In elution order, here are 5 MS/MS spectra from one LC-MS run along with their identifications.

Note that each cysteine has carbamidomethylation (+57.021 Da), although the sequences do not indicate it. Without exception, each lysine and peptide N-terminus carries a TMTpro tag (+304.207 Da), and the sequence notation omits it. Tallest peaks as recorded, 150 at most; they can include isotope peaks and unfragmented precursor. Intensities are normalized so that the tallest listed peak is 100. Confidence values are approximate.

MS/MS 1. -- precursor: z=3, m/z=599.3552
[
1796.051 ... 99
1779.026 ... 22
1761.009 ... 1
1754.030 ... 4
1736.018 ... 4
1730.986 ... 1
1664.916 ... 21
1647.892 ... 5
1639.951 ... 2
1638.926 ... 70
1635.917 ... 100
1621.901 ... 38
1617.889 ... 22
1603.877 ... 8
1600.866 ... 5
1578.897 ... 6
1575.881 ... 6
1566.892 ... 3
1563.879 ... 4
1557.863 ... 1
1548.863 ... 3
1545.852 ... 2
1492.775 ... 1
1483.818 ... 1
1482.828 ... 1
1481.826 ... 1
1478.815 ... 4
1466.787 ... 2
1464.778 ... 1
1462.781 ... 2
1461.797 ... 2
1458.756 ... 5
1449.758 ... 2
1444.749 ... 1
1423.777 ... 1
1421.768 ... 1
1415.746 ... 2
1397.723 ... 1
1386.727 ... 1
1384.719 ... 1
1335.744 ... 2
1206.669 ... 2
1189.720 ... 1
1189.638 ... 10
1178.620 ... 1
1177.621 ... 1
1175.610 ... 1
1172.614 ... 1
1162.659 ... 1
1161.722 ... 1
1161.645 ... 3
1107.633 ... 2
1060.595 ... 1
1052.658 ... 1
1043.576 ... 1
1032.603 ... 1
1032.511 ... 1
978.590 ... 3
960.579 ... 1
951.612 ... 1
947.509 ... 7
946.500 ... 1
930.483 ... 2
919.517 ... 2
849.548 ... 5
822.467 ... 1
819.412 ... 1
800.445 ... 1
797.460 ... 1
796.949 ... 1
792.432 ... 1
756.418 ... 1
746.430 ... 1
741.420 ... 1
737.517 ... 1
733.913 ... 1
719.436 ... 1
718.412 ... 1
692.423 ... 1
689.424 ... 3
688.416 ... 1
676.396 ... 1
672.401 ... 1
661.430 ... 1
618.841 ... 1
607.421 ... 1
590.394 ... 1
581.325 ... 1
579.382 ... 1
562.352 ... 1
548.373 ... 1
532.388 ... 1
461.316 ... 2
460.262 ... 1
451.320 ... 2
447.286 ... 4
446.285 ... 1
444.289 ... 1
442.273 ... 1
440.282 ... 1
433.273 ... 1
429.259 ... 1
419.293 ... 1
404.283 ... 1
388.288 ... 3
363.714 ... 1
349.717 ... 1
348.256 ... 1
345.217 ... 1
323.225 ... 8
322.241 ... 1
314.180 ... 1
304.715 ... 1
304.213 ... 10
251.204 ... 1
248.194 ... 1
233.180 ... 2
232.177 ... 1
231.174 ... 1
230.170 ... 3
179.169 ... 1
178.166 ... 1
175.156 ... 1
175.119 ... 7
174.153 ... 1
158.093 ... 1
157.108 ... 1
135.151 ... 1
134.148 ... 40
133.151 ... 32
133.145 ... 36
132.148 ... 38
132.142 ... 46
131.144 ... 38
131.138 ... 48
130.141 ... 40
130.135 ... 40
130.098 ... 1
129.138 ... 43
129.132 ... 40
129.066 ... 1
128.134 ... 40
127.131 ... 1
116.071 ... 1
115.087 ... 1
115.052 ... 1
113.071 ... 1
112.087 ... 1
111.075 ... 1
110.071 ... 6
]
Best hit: RVEEELEKR [fairly confident, 90%]
PTMs: only the fixed ones | Monoisotopic mass: 1795.0449 Da | Mass error: -0.6 ppm | Bonds covered: 8 of 8
Fragment assignments: 112.087 -> imm(R-NH3) | 127.131 -> reporter ion | 128.134 -> reporter ion | 129.132 -> reporter ion | 129.138 -> reporter ion | 130.135 -> reporter ion | 130.141 -> reporter ion | 131.138 -> reporter ion | 131.144 -> reporter ion | 132.142 -> reporter ion | 132.148 -> reporter ion | 133.145 -> reporter ion | 133.151 -> reporter ion | 134.148 -> reporter ion | 135.151 -> reporter ion | 157.108 -> y1-H2O | 158.093 -> y1-NH3 | 175.119 -> y1 | 304.213 -> y2^2+ | 304.715 -> y2^2+ iso1 | 345.217 -> b3^2+ | 461.316 -> b1 | 532.388 -> a2 | 590.394 -> y2-NH3 | 607.421 -> y2 | 618.841 -> y7^2+ | 661.430 -> a3 | 672.401 -> b3-NH3 | 689.424 -> b3 | 719.436 -> y3-NH3 | 849.548 -> y4 | 919.517 -> a5 | 930.483 -> b5-NH3 | 947.509 -> b5 | 960.579 -> y5-H2O | 978.590 -> y5 | 1032.603 -> a6 | 1043.576 -> b6-NH3 | 1060.595 -> b6 | 1107.633 -> y6 | 1161.645 -> a7 | 1172.614 -> b7-NH3 | 1189.638 -> b7 | 1335.744 -> y8 | 1796.051 -> precursor

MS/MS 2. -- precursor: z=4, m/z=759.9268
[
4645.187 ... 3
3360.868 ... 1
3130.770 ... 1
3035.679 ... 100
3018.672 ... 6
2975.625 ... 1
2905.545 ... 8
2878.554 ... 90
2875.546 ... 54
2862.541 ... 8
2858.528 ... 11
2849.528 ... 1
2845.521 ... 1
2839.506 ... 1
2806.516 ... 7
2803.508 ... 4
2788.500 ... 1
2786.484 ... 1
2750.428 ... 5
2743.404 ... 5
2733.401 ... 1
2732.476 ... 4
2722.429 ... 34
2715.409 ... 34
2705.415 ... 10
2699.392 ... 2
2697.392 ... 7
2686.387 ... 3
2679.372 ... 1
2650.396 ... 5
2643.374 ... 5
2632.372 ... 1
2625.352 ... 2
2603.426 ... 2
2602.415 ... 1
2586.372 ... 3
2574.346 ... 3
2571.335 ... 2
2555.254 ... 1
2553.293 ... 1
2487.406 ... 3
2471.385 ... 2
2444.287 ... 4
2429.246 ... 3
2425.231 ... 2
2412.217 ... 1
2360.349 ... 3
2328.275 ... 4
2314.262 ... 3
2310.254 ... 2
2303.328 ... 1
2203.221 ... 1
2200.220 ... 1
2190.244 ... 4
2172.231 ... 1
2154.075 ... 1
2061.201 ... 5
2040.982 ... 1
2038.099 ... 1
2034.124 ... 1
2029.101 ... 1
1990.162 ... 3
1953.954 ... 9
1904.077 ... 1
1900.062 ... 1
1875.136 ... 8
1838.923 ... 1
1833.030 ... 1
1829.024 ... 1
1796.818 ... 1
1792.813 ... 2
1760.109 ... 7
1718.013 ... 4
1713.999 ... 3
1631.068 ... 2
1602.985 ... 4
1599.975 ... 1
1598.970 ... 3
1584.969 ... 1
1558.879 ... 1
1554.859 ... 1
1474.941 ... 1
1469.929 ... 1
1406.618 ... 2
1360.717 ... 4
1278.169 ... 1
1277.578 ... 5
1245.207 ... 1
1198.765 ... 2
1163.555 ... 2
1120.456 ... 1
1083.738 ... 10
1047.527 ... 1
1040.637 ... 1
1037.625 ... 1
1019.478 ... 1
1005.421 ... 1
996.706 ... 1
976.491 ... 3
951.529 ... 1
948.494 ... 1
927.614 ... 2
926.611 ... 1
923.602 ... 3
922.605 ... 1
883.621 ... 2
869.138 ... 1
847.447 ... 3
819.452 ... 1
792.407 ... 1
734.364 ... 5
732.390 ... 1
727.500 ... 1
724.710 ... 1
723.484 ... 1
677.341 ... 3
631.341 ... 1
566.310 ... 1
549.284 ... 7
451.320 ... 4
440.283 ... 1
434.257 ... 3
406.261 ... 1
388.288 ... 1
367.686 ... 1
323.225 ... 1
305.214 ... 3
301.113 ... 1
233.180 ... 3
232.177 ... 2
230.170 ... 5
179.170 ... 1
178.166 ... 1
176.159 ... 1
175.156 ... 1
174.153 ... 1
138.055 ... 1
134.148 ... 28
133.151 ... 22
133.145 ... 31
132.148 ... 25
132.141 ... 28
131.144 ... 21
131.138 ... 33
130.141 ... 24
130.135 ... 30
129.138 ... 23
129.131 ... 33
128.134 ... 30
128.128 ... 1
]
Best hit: EDQGLEADDEKDSLKK [confident, 99%]
PTMs: only the fixed ones | Monoisotopic mass: 3035.6769 Da | Mass error: +0.4 ppm | Bonds covered: 15 of 15
Fragment assignments: 128.128 -> reporter ion | 128.134 -> reporter ion | 129.131 -> reporter ion | 129.138 -> reporter ion | 130.135 -> reporter ion | 130.141 -> reporter ion | 131.138 -> reporter ion | 131.144 -> reporter ion | 132.141 -> reporter ion | 132.148 -> reporter ion | 133.145 -> reporter ion | 133.151 -> reporter ion | 134.148 -> reporter ion | 305.214 -> tag ion | 406.261 -> a1 | 434.257 -> b1 | 451.320 -> y1 | 549.284 -> b2 | 677.341 -> b3 | 734.364 -> b4 | 819.452 -> a5 | 847.447 -> b5 | 883.621 -> y2 | 948.494 -> a6 | 976.491 -> b6 | 996.706 -> y3 | 1047.527 -> b7 | 1083.738 -> y4 | 1198.765 -> y5 | 1277.578 -> b9 | 1406.618 -> b10 | 1631.068 -> y6 | 1760.109 -> y7 | 1838.923 -> b11 | 1875.136 -> y8 | 1953.954 -> b12 | 1990.162 -> y9 | 2040.982 -> b13 | 2061.201 -> y10 | 2154.075 -> b14 | 2172.231 -> y11-H2O | 2190.244 -> y11 | 2303.328 -> y12 | 2360.349 -> y13 | 2471.385 -> y14-NH3 | 2586.372 -> b15 | 2603.426 -> y15

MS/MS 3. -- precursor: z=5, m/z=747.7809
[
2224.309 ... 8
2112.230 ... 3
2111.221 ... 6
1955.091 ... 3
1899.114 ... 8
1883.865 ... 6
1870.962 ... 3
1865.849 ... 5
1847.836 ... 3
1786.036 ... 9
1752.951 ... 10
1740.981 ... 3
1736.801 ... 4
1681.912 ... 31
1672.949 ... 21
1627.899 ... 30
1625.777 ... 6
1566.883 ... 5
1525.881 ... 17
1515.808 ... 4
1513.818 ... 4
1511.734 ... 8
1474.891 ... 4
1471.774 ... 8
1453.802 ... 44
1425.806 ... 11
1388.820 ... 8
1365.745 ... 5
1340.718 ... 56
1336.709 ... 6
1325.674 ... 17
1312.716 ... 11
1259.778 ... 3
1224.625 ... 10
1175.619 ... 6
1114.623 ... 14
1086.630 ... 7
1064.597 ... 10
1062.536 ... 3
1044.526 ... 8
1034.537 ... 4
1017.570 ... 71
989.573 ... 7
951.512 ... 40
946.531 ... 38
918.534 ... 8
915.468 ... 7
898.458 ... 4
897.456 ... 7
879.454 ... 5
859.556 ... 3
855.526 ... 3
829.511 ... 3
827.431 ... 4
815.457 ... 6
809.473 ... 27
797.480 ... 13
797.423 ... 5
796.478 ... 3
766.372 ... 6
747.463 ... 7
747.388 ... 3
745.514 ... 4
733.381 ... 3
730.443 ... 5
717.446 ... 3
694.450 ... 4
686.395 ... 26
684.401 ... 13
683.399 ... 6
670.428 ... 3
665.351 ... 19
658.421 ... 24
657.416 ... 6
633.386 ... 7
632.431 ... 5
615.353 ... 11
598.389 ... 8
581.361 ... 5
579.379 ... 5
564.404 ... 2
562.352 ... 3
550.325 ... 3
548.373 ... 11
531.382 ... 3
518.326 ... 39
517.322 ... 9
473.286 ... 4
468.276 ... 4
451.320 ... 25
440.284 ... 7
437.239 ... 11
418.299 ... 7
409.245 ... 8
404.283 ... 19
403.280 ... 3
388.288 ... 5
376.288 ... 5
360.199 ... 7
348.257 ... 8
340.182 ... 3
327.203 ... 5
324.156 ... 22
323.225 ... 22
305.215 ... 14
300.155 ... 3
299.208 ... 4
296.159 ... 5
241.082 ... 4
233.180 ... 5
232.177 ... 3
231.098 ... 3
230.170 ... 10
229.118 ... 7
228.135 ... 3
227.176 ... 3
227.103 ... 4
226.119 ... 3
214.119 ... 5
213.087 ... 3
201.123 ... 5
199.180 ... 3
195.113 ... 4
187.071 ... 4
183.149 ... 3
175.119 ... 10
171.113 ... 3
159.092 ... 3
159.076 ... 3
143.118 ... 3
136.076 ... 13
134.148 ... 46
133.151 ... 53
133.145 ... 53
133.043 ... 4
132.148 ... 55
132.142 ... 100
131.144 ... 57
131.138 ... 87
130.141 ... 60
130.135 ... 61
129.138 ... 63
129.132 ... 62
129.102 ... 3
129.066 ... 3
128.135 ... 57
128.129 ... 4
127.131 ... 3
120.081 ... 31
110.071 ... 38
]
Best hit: YLLDHAPPEILDAVEENGETCLHQAAALGQR [confident, 99%]
PTMs: only the fixed ones | Monoisotopic mass: 3733.8695 Da | Mass error: -0.4 ppm | Bonds covered: 24 of 30
Fragment assignments: 110.071 -> imm(H) | 127.131 -> reporter ion | 128.129 -> reporter ion | 128.135 -> reporter ion | 129.132 -> reporter ion | 129.138 -> reporter ion | 130.135 -> reporter ion | 130.141 -> reporter ion | 131.138 -> reporter ion | 131.144 -> reporter ion | 132.142 -> reporter ion | 132.148 -> reporter ion | 133.043 -> imm(C(cam)) | 133.145 -> reporter ion | 133.151 -> reporter ion | 134.148 -> reporter ion | 136.076 -> imm(Y) | 143.118 -> int. AV-CO | 159.076 -> int. DA-CO | 171.113 -> int. AV | 175.119 -> y1 | 187.071 -> int. DA | 195.113 -> int. PP | 199.180 -> int. LL-CO | 201.123 -> int. LD-CO | 213.087 -> int. ET-H2O | 214.119 -> int. AAA | 227.103 -> int. PE | 227.176 -> int. LL | 229.118 -> int. LD | 231.098 -> int. ET | 300.155 -> int. LDA | 305.215 -> tag ion | 324.156 -> int. PPE | 327.203 -> int. AAAL | 360.199 -> y3 | 437.239 -> int. PPEI | 440.284 -> a1 | 468.276 -> b1 | 473.286 -> y4 | 550.325 -> int. PPEIL | 581.361 -> b2 | 615.353 -> y6 | 665.351 -> int. PPEILD | 686.395 -> y7 | 694.450 -> b3 | 797.423 -> y8-NH3 | 809.473 -> b4 | 918.534 -> a5 | 946.531 -> b5 | 951.512 -> y9 | 989.573 -> a6 | 1017.570 -> b6 | 1064.597 -> y10 | 1086.630 -> a7 | 1114.623 -> b7 | 1224.625 -> y11 | 1312.716 -> a9 | 1325.674 -> y12 | 1340.718 -> b9 | 1425.806 -> a10 | 1453.802 -> b10 | 1511.734 -> y14 | 1566.883 -> b11 | 1625.777 -> y15 | 1681.912 -> b12 | 1736.801 -> y16-H2O | 1752.951 -> b13 | 1865.849 -> y17-H2O | 1883.865 -> y17

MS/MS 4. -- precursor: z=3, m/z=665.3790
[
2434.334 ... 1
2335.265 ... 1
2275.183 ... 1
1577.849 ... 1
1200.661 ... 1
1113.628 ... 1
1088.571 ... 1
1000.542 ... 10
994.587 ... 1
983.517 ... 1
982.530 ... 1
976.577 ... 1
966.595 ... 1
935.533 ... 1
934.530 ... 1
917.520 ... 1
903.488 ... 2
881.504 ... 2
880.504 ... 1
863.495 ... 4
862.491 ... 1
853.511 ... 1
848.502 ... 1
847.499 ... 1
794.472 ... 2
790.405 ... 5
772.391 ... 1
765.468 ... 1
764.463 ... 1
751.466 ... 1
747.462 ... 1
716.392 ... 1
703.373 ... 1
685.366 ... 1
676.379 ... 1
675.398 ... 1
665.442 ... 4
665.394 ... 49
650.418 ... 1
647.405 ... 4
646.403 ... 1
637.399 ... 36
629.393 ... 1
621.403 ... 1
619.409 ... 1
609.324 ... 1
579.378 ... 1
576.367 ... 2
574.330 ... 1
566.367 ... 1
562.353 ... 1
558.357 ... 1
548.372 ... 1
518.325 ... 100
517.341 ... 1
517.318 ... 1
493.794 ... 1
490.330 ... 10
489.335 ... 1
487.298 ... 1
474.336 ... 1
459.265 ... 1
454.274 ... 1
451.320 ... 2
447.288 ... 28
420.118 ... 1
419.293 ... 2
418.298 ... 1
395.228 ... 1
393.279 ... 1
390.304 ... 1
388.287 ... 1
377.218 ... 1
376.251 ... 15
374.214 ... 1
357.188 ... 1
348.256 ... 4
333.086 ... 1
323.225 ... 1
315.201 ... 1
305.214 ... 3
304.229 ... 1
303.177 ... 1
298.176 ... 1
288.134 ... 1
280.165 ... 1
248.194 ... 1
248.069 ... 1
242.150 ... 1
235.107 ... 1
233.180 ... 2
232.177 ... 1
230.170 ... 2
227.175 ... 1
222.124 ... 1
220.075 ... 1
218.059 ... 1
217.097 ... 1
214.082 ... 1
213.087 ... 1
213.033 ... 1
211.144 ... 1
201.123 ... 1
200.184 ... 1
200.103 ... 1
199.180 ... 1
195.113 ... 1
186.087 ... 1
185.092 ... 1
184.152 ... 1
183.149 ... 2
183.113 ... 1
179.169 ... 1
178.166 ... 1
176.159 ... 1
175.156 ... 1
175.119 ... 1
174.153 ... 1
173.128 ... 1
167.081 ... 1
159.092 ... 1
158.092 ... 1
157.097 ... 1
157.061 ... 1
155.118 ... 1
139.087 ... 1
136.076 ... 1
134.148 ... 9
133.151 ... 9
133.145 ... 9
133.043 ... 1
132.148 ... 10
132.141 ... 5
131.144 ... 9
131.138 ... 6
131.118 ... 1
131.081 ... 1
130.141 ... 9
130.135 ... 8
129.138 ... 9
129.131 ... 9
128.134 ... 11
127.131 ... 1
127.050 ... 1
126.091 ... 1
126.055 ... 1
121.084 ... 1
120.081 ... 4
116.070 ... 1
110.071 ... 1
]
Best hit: LASAFSLPISESLAQR [fairly confident, 90%]
PTMs: only the fixed ones | Monoisotopic mass: 1993.1169 Da | Mass error: -0.9 ppm | Bonds covered: 15 of 15
Fragment assignments: 120.081 -> imm(F) | 121.084 -> imm(F) iso1 | 127.131 -> reporter ion | 128.134 -> reporter ion | 129.131 -> reporter ion | 129.138 -> reporter ion | 130.135 -> reporter ion | 130.141 -> reporter ion | 131.138 -> reporter ion | 131.144 -> reporter ion | 132.141 -> reporter ion | 132.148 -> reporter ion | 133.145 -> reporter ion | 133.151 -> reporter ion | 134.148 -> reporter ion | 158.092 -> y1-NH3 | 175.119 -> y1 | 303.177 -> y2 | 305.214 -> tag ion | 357.188 -> y3-NH3 | 374.214 -> y3 | 390.304 -> a1 | 418.298 -> b1 | 487.298 -> y4 | 489.335 -> b2 | 548.372 -> a3 | 558.357 -> b3-H2O | 574.330 -> y5 | 576.367 -> b3 | 619.409 -> a4 | 629.393 -> b4-H2O | 647.405 -> b4 | 685.366 -> y6-H2O | 703.373 -> y6 | 772.391 -> y7-H2O | 790.405 -> y7 | 794.472 -> b5 | 853.511 -> a6 | 863.495 -> b6-H2O | 881.504 -> b6 | 903.488 -> y8 | 966.595 -> a7 | 976.577 -> b7-H2O | 982.530 -> y9-H2O | 983.517 -> y9-NH3 | 994.587 -> b7 | 1000.542 -> y9 | 1113.628 -> y10 | 1200.661 -> y11

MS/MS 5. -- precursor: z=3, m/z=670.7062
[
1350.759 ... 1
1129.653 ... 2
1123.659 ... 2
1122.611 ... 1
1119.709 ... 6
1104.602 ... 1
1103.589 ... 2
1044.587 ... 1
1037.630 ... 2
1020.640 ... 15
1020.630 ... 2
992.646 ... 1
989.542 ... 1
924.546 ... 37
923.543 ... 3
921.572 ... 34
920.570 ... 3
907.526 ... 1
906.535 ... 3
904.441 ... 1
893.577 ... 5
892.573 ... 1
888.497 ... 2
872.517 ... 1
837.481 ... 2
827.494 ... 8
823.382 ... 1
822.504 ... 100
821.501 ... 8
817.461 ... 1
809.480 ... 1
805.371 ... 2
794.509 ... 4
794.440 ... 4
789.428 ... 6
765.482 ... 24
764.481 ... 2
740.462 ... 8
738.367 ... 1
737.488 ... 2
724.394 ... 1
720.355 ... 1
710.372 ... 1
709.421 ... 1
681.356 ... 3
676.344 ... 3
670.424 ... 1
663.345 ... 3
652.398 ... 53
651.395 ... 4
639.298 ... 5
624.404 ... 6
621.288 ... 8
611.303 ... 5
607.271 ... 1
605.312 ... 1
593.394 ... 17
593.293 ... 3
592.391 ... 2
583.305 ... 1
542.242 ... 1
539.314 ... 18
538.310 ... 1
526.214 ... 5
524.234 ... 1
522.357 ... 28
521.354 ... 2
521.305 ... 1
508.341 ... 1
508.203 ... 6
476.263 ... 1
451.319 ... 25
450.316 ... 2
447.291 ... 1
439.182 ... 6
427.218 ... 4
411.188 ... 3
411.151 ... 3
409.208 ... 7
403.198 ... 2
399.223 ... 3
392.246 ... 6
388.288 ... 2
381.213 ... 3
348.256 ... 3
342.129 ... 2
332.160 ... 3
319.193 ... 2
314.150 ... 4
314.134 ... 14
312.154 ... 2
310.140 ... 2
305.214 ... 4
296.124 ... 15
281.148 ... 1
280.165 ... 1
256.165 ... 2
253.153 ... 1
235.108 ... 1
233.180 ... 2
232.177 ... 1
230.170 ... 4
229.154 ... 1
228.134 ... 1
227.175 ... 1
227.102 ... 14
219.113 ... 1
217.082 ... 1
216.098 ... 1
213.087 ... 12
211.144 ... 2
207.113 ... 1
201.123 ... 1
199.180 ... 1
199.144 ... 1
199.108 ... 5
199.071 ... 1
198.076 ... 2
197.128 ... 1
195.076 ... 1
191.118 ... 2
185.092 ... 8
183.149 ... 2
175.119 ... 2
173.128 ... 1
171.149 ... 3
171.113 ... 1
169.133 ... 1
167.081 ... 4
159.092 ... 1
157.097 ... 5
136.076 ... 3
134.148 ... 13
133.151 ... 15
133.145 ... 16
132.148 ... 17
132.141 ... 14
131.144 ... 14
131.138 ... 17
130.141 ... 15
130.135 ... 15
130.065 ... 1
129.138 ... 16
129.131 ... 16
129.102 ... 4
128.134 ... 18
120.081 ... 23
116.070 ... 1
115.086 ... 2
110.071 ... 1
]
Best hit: AM(+15.99)GTLLNTVIAEMIGR [fairly confident, 90%]
PTMs: oxidation on M2 | Monoisotopic mass: 2009.0974 Da | Mass error: -0.3 ppm | Bonds covered: 10 of 15
Fragment assignments: 128.134 -> reporter ion | 129.131 -> reporter ion | 129.138 -> reporter ion | 130.135 -> reporter ion | 130.141 -> reporter ion | 131.138 -> reporter ion | 131.144 -> reporter ion | 132.141 -> reporter ion | 132.148 -> reporter ion | 133.145 -> reporter ion | 133.151 -> reporter ion | 134.148 -> reporter ion | 175.119 -> y1 | 305.214 -> tag ion | 348.256 -> a1 | 476.263 -> y4 | 605.312 -> y5 | 663.345 -> b4-H2O | 676.344 -> y6 | 681.356 -> b4 | 789.428 -> y7 | 794.440 -> b5 | 888.497 -> y8 | 907.526 -> b6 | 989.542 -> y9 | 1103.589 -> y10 | 1104.602 -> y10 iso1 | 1122.611 -> b8

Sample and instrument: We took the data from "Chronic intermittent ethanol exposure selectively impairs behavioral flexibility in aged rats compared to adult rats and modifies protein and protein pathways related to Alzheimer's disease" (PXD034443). Organism(s): Rattus norvegicus. Cleaved with trypsin. Analysis was carried out on Q Exactive HF.